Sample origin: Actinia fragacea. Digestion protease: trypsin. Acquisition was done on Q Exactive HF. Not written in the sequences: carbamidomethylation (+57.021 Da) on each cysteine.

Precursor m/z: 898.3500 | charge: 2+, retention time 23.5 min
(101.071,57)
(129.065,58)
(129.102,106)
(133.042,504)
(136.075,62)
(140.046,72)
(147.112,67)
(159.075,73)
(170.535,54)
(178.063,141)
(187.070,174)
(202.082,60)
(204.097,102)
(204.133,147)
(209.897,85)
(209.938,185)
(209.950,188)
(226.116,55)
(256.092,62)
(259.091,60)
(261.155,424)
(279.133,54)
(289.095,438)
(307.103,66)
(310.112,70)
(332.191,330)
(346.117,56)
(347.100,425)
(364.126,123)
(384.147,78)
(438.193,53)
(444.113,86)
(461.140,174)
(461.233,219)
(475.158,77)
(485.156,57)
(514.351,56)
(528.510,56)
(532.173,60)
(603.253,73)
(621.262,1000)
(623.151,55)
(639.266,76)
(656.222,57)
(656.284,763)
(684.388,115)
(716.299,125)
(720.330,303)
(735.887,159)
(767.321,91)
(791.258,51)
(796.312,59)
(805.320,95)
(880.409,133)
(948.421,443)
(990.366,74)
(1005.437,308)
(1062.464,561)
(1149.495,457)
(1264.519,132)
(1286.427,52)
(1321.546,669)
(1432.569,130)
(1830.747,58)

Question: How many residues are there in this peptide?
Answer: Residues: 18.

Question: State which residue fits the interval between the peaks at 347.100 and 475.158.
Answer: The gap comes to 128.058. The residue that fits is glutamine (Q), residue mass 128.059.

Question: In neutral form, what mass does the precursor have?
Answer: Subtract 1.00728 from the m/z and multiply the result by 2: 1794.685 Da.

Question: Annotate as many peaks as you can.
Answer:
- y6, 621.262
- y14, 1321.546
- y11, 1062.464
- immonium C(cam), 133.042
- y12, 1149.495
- y9, 948.421
- internal CQ, 289.095
- b3, 347.100
- y3, 261.155
- y4, 332.191
- y10, 1005.437
- y7, 720.330
- y5, 461.233
- internal CQGD, 461.140
- b2, 187.070
- y2, 204.133
- y13, 1264.519
- y15-NH3, 1432.569
- y15-H2O^2, 716.299
- y1-H2O, 129.102
- y16^2, 805.320
- b4, 475.158
- a2, 159.075
- y6-H2O, 603.253
- y1, 147.112
- internal SGG, 202.082
- y16-H2O^2, 796.312
- internal AG, 129.065
- immonium Q, 101.071
- internal CQG, 346.117
- b8, 791.258

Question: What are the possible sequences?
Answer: DACQGDSGGPMVCEAGGK
Conf.: 0.90
Not ruled out: none

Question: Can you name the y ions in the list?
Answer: y1, y2, y3, y4, y5, y6, y7, y9, y10, y11, y12, y13, y14 and y16.

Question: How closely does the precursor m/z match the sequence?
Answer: The error is -6.5 ppm, given a calculated m/z of 898.3558.

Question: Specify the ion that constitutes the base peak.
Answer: At m/z 621.262: y6, corresponding to the last 6 residues (CEAGGK), charge 1+.